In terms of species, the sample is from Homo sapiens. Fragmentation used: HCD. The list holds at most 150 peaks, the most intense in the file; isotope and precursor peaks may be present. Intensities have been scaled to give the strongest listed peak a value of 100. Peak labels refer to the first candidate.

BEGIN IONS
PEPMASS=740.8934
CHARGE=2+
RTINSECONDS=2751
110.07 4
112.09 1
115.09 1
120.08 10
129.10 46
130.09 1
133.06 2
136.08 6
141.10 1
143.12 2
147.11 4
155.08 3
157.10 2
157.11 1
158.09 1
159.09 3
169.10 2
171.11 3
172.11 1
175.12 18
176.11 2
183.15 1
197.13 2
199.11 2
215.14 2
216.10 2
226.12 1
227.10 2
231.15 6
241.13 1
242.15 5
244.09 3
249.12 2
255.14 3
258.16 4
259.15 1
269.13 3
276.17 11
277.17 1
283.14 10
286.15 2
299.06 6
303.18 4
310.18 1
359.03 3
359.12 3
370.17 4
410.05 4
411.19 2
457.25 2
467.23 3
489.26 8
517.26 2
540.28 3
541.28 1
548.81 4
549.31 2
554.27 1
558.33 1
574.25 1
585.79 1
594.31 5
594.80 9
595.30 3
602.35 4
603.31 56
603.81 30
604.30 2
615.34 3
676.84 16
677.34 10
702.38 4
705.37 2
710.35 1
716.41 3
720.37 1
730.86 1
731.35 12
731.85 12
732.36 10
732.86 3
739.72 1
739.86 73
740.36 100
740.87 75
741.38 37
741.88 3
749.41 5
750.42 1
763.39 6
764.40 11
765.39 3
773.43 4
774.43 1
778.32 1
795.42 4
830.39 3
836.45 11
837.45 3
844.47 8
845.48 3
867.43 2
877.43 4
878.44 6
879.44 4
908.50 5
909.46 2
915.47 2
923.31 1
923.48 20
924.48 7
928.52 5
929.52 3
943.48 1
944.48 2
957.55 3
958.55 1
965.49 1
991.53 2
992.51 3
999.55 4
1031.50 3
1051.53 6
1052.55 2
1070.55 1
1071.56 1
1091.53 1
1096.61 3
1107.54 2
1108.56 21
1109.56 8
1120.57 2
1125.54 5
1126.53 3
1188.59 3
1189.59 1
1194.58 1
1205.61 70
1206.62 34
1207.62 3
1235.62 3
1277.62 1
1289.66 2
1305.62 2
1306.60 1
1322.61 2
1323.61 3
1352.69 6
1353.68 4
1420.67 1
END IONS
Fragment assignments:
175.12 y1
303.18 y2
489.26 y3
602.35 y4
749.41 y5
836.45 y6
923.48 y7
1051.53 y8
1108.56 y9
1205.61 y10
603.31 y10 2+
676.84 y11 2+
276.17 b2
157.11 y1-H2O
158.09 y1-NH3
286.15 y2-NH3
517.26 y8-H2O 2+
1091.53 y9-NH3
1188.59 y10-NH3
594.31 y10-H2O 2+
594.80 y10-NH3 2+
258.16 b2-H2O
259.15 b2-NH3
155.08 internal PG
216.10 internal QS
283.14 internal PGQ
370.17 internal PGQS
112.09 imm R-NH3
120.08 imm F
159.09 imm W
277.17 b2 isotope
595.30 y10-NH3 2+ isotope
603.81 y10 2+ isotope
677.34 y11 2+ isotope
750.42 y5 isotope
837.45 y6 isotope
924.48 y7 isotope
1109.56 y9 isotope
1189.59 y10-NH3 isotope
1206.62 y10 isotope
1207.62 y10 2nd isotope
Potential peptides:
#1 KFPGQSSFLWQR	99%
Mods: none; Formula: C70H101N19O17; Calculated monoisotopic mass: 1479.7623 Da; Mass error: +6.7 ppm; Explained intensity: 39%; Bond coverage: 11 of 11; Protein match: Torsin-1A-interacting protein 2 (TOR1AIP2, Q8NFQ8); Order taken from the database: none